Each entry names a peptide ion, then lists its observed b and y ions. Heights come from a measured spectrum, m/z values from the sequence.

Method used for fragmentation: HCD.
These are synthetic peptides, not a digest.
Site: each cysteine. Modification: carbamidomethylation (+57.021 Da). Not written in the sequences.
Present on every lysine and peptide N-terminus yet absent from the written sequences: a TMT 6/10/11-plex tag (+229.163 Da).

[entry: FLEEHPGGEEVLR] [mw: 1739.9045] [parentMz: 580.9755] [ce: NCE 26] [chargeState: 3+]
#Ion m/z	RA	Annotation
175.1190	5	y(1)
387.2714	2	y(3)
428.7298	100	y(8)²⁺
443.2370	52	b(5)²⁺
490.3227	2	b(2)
491.7634	3	b(6)²⁺
497.2592	6	y(9)²⁺
516.3140	2	y(4)
520.2742	5	b(7)²⁺
561.7805	15	y(10)²⁺
613.3062	3	b(9)²⁺
619.3653	18	b(3)
645.3566	1	y(5)
677.8275	6	b(10)²⁺
702.3781	6	y(6)
727.3617	6	b(11)²⁺
748.4079	39	b(4)
759.3995	15	y(7)
783.9037	5	b(12)²⁺
856.4523	59	y(8)
885.4668	34	b(5)

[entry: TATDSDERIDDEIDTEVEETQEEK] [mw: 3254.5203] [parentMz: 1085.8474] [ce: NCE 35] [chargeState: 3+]
#Ion m/z	RA	Annotation
331.2179	23	b(1)
376.2757	94	y(1)
402.2550	14	b(2)
503.3027	8	b(3)
505.3183	38	y(2)
553.2698	16	b(8)²⁺
618.3297	63	b(4)
634.3609	33	y(3)
667.3253	42	b(10)²⁺
724.8387	65	b(11)²⁺
762.4195	16	y(4)
789.3600	19	b(12)²⁺
820.3886	100	b(6)
845.9021	7	b(13)²⁺
863.4672	74	y(5)
903.4156	68	b(14)²⁺
904.4360	9	y(13)²⁺
949.4312	13	b(7)
992.5098	23	y(6)
1018.4607	33	b(16)²⁺
1121.5524	37	y(7)
1132.5162	19	b(18)²⁺
1154.0555	8	y(17)²⁺
1197.0375	12	b(19)²⁺
1218.5768	48	y(18)²⁺
1220.6207	19	y(8)
1319.6063	23	y(20)²⁺
1349.6633	11	y(9)
1448.6703	17	b(11)
1450.7111	35	y(10)
1565.7380	9	y(11)
1678.8220	11	y(12)
1807.8646	11	y(13)

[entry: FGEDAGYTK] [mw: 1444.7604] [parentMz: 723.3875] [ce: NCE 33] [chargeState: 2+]
#Ion m/z	RA	Annotation
376.2757	30	y(1)
377.2386	29	b(1)
434.2601	10	b(2)
477.3234	23	y(2)
563.3027	23	b(3)
640.3867	10	y(3)
678.3297	100	b(4)
697.4082	25	y(4)
749.3668	12	b(5)
768.4453	90	y(5)
806.3882	11	b(6)
883.4723	18	y(6)
969.4515	15	b(7)
1012.5148	3	y(7)
1069.5364	28	y(8)